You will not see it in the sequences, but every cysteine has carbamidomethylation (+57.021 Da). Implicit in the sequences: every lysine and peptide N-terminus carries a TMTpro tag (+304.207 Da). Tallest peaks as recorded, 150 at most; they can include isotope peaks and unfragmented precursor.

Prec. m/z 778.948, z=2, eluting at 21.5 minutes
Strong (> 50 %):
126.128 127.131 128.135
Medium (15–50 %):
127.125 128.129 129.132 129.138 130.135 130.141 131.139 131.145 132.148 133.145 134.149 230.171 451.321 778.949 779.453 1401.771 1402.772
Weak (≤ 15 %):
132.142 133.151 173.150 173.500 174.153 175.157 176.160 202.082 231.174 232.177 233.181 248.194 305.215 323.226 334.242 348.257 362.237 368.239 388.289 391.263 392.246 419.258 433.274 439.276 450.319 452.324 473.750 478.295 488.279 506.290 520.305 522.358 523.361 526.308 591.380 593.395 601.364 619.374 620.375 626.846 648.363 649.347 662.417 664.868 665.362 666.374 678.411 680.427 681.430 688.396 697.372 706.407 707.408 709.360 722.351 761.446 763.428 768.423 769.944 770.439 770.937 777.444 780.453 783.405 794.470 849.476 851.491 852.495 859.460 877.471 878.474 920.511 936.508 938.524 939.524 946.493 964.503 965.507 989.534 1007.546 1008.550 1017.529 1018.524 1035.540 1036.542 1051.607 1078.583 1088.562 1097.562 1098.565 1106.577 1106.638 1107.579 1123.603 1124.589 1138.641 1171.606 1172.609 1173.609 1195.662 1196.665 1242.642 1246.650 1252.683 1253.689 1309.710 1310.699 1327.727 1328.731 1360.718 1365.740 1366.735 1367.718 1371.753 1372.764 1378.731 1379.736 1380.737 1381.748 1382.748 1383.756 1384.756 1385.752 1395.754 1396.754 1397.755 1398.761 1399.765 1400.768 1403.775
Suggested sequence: GGSLSGNSAAK
Estimated confidence: confident, 99%
Modifications: only the fixed ones
Matched intensity: 84%
Precursor neutral mass: 1555.881 Da
Peak identities:
126.128: reporter
127.125: reporter
127.131: reporter
128.129: reporter
128.135: reporter
129.132: reporter
129.138: reporter
130.135: reporter
130.141: reporter
131.139: reporter
131.145: reporter
132.142: reporter
132.148: reporter
133.145: reporter
133.151: reporter
134.149: reporter
202.082: int(NS)
305.215: intact tag
334.242: a1
362.237: b1
391.263: a2
419.258: b2
451.321: y1
452.324: y1 isotope
478.295: a3
488.279: b3-H2O
506.290: b3
522.358: y2
523.361: y2 isotope
526.308: y8++
591.380: a4
593.395: y3
601.364: b4-H2O
619.374: b4
620.375: b4 isotope
662.417: y4-H2O
678.411: a5
680.427: y4
681.430: y4 isotope
688.396: b5-H2O
706.407: b5
707.408: b5 isotope
763.428: b6
769.944: precursor-H2O++
770.439: precursor-H2O++ isotope
770.937: precursor-H2O++ 2nd isotope
778.949: precursor++
779.453: precursor++ isotope
794.470: y5
849.476: a7
851.491: y6
852.495: y6 isotope
859.460: b7-H2O
877.471: b7
878.474: b7 isotope
920.511: y7-H2O
936.508: a8
938.524: y7
939.524: y7 isotope
946.493: b8-H2O
964.503: b8
965.507: b8 isotope
1007.546: a9
1008.550: a9 isotope
1017.529: b9-H2O
1018.524: b9-H2O isotope
1035.540: b9
1036.542: b9 isotope
1051.607: y8
1078.583: a10
1088.562: b10-H2O
1106.577: b10
1107.579: b10 isotope
1138.641: y9
1195.662: y10
1196.665: y10 isotope

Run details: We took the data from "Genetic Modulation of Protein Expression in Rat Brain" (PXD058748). Taxonomy: Rattus norvegicus. Sample conditions: material: whole brain. Proteins were digested with trypsin. Setup: Orbitrap Fusion, HCD.